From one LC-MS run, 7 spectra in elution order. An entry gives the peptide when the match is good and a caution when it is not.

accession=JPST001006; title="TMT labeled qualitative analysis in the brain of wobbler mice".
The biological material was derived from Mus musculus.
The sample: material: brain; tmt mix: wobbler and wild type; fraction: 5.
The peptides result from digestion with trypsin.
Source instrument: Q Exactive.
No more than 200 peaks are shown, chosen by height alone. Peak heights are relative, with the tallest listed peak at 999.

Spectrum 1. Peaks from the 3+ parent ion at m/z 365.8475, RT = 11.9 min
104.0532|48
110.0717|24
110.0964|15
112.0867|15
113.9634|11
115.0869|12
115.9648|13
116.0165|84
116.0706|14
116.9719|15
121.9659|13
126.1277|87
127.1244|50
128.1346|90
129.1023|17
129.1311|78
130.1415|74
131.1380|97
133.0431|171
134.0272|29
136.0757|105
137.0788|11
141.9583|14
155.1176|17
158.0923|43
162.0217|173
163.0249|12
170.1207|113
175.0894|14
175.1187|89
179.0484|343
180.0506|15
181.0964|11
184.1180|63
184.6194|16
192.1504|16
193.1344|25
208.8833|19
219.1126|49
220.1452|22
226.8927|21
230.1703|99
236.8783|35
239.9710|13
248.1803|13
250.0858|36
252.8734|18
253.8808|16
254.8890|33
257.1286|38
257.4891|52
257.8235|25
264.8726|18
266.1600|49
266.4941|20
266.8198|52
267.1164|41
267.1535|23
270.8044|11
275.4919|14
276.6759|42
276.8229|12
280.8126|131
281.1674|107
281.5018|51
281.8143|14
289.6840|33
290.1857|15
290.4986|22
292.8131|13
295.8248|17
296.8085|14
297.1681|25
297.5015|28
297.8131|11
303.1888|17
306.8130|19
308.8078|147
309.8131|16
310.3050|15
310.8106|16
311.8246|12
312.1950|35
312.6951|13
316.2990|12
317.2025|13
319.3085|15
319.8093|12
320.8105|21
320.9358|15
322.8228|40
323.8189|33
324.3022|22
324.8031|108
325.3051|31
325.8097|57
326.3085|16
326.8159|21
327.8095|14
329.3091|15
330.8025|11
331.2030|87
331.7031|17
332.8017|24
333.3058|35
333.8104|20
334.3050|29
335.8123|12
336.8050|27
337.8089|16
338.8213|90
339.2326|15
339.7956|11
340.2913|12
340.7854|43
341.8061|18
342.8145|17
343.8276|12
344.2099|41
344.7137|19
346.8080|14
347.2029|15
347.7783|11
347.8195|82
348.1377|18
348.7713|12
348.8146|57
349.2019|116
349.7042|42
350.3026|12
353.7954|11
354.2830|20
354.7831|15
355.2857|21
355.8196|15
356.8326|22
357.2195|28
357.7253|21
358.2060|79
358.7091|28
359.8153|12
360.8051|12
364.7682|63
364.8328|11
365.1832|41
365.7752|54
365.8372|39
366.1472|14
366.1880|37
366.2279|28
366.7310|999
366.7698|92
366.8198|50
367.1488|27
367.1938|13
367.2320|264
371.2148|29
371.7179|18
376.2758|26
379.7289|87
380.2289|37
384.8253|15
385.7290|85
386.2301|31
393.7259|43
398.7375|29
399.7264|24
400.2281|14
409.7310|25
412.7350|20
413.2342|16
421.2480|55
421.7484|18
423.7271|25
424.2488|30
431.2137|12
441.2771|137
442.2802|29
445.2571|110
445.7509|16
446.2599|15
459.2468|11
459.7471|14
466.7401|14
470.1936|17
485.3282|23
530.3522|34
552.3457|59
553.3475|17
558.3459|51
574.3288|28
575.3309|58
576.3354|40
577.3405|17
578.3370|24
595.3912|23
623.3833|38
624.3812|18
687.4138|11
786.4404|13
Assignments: no ion series assigned
Rank 1: not identified

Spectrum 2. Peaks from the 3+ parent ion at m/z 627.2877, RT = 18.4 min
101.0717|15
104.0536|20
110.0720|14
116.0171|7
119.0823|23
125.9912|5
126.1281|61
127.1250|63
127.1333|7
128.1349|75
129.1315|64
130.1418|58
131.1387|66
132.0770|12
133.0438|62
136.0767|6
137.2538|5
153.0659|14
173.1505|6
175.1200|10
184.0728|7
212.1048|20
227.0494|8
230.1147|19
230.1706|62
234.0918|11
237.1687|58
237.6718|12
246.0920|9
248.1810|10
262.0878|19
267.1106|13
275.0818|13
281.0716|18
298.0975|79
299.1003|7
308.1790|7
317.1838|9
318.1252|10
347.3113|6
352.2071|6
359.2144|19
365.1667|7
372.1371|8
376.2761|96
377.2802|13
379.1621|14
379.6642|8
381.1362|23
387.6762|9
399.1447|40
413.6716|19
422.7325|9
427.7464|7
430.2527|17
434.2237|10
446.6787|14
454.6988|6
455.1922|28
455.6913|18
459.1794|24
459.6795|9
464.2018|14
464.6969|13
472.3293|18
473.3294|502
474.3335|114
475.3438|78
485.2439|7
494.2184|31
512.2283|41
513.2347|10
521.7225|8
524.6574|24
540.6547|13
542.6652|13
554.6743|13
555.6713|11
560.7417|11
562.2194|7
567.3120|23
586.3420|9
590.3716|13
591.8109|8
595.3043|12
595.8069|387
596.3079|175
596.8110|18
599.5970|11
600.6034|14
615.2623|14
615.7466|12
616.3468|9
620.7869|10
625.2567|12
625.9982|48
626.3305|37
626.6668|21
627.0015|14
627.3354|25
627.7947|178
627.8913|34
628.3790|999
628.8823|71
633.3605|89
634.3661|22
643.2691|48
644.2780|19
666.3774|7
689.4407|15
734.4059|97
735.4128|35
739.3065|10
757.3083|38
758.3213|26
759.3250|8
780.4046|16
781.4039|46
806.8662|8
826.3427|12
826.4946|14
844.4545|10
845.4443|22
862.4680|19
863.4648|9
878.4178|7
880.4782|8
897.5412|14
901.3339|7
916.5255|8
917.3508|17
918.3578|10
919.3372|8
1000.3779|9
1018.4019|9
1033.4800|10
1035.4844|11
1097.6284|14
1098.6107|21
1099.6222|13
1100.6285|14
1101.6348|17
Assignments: no ion series assigned
Rank 1: not identified

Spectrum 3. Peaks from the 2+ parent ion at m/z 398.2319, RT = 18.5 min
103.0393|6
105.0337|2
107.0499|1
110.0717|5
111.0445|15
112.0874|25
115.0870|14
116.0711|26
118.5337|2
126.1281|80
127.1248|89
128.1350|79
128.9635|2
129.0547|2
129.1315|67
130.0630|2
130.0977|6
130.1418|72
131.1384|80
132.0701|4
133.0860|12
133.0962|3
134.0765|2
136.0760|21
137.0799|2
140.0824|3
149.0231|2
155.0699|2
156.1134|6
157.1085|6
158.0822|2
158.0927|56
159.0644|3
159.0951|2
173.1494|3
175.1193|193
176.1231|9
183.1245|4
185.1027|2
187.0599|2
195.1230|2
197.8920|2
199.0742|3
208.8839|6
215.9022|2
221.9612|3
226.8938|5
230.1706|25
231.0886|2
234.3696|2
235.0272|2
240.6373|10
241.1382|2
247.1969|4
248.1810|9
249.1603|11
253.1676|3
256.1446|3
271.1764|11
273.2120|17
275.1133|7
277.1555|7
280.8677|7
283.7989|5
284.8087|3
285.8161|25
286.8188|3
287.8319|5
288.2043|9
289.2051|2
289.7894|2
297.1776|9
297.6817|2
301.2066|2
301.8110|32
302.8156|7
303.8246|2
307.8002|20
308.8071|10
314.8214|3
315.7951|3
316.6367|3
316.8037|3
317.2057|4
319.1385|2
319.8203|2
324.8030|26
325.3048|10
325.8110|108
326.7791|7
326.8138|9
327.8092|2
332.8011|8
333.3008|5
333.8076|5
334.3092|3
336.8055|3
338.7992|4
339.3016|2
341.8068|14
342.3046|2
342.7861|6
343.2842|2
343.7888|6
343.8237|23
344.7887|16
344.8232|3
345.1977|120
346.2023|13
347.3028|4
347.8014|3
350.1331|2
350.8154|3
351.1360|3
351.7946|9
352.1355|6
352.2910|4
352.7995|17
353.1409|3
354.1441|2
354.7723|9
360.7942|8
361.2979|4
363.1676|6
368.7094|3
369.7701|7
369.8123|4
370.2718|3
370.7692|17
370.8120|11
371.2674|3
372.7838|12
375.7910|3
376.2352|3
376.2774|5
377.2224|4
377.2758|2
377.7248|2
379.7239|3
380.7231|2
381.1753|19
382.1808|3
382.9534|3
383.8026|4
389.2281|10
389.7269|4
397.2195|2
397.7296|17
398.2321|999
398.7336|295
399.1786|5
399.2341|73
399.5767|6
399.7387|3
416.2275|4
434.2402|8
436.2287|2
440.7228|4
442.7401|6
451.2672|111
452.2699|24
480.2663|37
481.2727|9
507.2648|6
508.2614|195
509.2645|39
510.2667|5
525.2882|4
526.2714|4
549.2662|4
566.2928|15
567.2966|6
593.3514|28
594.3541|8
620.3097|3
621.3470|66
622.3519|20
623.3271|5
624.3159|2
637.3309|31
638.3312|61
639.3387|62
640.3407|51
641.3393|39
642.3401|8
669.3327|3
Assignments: no ion series assigned
Rank 1: unidentified

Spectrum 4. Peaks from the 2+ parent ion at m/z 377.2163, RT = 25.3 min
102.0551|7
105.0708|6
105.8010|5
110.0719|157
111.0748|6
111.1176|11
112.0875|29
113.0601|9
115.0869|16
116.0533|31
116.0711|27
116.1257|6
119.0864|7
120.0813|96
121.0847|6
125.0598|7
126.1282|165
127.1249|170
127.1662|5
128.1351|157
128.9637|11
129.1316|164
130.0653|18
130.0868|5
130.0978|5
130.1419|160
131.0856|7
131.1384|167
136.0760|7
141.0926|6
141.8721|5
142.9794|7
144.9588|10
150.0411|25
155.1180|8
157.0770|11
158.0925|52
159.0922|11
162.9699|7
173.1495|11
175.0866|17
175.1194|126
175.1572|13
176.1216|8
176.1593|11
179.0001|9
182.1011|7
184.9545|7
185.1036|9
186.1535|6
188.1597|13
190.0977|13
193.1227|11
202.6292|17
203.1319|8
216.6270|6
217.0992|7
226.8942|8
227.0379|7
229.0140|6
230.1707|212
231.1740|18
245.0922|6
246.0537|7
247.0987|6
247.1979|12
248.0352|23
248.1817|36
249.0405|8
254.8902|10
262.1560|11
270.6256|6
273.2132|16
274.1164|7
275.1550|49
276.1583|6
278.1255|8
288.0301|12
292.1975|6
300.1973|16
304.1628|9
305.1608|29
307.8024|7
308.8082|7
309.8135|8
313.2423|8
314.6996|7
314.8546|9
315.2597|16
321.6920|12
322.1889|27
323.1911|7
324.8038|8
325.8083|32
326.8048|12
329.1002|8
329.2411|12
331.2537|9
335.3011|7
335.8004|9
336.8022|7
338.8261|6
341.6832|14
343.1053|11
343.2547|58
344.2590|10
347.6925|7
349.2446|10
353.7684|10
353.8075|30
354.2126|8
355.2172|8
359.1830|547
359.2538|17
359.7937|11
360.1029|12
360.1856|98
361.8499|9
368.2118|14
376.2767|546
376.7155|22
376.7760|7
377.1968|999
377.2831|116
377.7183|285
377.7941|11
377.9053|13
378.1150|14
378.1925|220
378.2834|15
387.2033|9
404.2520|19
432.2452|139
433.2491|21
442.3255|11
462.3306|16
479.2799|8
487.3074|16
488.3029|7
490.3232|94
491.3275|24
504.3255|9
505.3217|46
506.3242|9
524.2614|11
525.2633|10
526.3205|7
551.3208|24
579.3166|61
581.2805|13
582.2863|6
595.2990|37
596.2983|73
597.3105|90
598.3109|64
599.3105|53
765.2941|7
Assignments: no ion series assigned
Rank 1: unassigned

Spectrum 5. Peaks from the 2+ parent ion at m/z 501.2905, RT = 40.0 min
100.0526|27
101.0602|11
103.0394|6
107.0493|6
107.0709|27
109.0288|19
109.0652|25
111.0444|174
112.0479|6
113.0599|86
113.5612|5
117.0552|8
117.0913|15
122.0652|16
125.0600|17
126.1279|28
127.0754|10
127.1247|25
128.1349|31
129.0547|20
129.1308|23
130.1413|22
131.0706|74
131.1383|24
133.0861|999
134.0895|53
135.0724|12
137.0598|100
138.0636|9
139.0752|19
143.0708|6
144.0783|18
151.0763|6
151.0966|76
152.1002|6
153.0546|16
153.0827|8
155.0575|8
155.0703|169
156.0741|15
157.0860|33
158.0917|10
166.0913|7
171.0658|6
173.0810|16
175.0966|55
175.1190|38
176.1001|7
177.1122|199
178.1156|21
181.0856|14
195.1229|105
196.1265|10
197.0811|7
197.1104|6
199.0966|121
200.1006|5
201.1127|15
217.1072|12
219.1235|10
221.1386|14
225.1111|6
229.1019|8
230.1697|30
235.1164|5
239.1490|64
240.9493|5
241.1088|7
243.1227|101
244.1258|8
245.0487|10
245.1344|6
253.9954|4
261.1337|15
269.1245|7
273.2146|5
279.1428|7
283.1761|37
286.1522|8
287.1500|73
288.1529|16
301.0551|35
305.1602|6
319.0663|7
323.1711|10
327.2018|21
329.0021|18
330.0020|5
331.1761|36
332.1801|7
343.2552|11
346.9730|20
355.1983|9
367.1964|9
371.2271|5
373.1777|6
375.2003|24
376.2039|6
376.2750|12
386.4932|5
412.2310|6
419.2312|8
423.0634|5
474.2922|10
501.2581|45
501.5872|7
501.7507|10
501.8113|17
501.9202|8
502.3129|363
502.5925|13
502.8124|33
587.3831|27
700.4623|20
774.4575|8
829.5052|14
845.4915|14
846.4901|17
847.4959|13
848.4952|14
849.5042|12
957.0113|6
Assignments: no ion series assigned
Rank 1: no peptide assigned

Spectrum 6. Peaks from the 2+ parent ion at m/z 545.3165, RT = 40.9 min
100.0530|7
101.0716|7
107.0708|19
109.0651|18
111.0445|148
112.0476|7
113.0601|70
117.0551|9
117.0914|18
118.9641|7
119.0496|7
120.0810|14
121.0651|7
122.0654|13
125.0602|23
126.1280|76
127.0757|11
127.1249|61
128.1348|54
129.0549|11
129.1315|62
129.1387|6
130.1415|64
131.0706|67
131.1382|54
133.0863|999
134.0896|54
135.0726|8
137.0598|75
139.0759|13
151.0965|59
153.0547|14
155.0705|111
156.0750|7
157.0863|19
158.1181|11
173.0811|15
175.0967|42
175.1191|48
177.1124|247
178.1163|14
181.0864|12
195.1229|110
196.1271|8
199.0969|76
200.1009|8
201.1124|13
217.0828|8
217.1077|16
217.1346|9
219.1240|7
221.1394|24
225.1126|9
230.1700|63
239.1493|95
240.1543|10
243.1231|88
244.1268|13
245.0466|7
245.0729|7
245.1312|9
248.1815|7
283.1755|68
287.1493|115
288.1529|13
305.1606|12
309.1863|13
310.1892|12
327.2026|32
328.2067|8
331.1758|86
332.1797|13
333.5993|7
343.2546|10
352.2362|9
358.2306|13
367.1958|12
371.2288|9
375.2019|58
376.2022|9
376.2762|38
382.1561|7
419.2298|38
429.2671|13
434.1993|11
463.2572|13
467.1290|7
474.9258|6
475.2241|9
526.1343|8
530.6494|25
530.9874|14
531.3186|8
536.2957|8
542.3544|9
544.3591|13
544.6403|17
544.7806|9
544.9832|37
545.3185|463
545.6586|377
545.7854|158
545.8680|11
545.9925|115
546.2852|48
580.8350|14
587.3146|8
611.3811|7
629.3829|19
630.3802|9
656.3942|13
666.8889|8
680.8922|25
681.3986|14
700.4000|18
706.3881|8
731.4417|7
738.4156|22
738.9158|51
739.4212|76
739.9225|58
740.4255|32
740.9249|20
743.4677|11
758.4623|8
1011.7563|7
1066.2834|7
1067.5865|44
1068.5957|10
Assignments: no ion series assigned
Rank 1: no reliable match

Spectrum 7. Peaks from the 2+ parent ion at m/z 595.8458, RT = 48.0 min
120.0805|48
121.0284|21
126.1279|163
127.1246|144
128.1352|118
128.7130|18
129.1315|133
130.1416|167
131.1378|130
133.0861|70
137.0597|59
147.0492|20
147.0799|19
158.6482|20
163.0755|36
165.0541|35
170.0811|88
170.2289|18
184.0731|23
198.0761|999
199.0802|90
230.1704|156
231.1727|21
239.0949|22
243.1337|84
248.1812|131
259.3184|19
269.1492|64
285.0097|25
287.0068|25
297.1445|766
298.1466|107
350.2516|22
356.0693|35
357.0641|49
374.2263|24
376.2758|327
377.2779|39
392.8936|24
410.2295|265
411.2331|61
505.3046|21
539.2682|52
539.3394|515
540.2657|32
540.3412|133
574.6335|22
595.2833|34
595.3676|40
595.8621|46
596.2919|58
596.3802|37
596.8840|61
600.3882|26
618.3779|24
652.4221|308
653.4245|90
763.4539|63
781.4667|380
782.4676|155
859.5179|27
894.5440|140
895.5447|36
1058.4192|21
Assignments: no ion series assigned
Rank 1: no reliable match